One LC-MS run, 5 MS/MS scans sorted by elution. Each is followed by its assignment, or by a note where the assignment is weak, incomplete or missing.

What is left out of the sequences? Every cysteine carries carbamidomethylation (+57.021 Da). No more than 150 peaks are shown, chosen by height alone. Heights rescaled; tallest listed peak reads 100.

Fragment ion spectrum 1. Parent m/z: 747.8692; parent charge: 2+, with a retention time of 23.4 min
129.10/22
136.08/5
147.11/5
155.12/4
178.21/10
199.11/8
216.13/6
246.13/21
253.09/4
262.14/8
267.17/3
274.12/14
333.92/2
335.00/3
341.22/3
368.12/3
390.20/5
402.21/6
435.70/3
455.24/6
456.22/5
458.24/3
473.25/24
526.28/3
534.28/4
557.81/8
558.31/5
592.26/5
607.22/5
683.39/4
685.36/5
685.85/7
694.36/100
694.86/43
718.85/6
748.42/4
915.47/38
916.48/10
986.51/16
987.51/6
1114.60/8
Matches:
  DLELAAEYVTQDK, 0.30
Fragment assignments:
129.10 y1-H2O
262.14 y2
147.11 y1
390.20 y3
136.08 Y immonium

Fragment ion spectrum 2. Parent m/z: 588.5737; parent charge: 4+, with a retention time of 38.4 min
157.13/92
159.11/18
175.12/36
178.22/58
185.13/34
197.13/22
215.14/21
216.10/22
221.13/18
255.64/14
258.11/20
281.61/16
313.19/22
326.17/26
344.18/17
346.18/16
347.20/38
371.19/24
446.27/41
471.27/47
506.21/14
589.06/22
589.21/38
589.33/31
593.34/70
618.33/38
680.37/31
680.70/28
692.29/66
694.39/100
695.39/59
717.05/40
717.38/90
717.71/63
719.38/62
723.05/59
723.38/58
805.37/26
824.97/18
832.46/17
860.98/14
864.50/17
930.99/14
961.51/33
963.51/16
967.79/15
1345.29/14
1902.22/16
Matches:
  AIQADGFKTLKEGQAVTFVATR, 0.90
Fragment assignments:
694.39 y6
157.13 a2
593.34 y5
695.39 y6 isotope
723.05 y20+++
723.38 y20+++ isotope
446.27 y4
347.20 y3
175.12 y1
185.13 b2
680.37 b13++
313.19 b3
197.13 TL-H2O internal
215.14 TL internal
824.97 y15++
864.50 y8

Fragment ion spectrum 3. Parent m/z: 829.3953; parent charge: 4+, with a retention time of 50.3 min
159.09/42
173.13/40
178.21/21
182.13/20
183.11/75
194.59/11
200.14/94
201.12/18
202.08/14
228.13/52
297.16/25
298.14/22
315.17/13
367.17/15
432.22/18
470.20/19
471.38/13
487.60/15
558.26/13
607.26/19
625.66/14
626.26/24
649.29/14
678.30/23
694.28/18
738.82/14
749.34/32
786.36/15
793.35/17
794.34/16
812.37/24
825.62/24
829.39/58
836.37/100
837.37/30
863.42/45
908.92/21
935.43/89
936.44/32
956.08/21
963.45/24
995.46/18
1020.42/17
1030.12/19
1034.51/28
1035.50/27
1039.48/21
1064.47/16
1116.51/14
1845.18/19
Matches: unidentified

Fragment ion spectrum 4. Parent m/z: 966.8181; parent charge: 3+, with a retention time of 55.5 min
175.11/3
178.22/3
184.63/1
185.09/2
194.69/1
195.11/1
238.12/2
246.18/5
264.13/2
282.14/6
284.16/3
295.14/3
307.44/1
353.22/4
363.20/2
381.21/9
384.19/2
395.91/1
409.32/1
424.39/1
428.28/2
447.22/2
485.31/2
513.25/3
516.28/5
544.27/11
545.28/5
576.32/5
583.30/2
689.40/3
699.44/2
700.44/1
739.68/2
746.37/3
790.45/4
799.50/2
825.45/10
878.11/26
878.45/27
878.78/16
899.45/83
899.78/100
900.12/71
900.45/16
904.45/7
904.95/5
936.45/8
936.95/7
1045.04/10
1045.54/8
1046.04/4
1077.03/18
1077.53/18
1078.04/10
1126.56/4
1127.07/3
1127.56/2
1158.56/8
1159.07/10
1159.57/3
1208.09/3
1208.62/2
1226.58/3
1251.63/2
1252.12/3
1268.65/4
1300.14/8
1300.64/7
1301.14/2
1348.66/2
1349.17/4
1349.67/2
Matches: no confident match

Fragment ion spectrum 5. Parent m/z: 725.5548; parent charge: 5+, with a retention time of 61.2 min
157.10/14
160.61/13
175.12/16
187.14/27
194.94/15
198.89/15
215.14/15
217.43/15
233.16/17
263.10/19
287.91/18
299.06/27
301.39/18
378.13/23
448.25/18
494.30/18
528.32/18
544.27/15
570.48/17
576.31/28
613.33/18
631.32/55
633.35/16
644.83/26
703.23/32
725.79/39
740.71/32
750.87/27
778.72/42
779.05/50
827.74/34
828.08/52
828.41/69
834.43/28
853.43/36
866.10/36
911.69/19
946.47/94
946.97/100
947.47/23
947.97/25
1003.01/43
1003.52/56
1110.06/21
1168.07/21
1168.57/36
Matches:
  LTPSNCDELLFDDVIWVDQAKRDHFDFVTK, 0.90
Fragment assignments:
946.97 y15++ isotope
946.47 y15++
828.41 y20+++ 2nd isotope
1003.52 y16++ isotope
631.32 y15+++
828.08 y20+++ isotope
779.05 y19+++ isotope
1003.01 y16++
778.72 y19+++
853.43 y14++
827.74 y20+++
703.23 PSNCDE internal
187.14 a2
947.97 y15++ 3rd isotope
378.13 FDD internal
947.47 y15++ 2nd isotope
1110.06 y18++
494.30 y4
215.14 b2

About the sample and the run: Digestion enzyme: trypsin. Fragmentation: HCD; instrument: Orbitrap Fusion Lumos.